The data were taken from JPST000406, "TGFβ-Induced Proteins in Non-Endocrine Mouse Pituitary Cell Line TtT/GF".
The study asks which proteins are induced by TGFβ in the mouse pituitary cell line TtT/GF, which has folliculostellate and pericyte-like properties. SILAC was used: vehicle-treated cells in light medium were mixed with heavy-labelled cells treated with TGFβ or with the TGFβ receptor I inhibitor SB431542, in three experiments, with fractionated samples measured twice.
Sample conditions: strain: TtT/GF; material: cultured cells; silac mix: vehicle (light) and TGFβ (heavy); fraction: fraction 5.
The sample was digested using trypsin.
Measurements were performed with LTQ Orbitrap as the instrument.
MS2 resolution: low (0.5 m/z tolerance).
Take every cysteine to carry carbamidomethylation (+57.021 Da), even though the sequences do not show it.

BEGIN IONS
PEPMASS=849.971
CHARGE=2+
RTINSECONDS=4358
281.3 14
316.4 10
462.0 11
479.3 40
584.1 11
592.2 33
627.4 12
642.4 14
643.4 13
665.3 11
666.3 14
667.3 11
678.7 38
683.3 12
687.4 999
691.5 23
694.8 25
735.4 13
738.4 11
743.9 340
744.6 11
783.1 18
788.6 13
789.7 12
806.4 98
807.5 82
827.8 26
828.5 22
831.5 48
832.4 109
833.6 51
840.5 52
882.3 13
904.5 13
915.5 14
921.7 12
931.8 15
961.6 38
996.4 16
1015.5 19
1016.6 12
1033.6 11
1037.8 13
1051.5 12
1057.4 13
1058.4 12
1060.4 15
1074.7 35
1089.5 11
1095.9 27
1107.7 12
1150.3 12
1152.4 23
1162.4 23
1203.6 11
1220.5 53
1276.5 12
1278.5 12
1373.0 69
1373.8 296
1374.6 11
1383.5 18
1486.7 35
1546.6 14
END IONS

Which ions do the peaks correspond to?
{"479.3": "y3 +YYK(+6.02)", "592.2": "y4 +I", "691.5": "y5 +V", "1162.4": "y9", "1373.8": "y11 +PN", "687.4": "y11++", "1486.7": "y12 +I", "743.9": "y12++", "1220.5": "b11", "1374.6": "y11 isotope"}

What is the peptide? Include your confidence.
* IVIPNEENVVIYYK(+6.02) - very strong

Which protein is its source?
Exosome RNA helicase MTR4 (Mtrex, Q9CZU3), residues 613 to 626; it is shared, with other genes numbering 1.

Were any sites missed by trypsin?
There are none.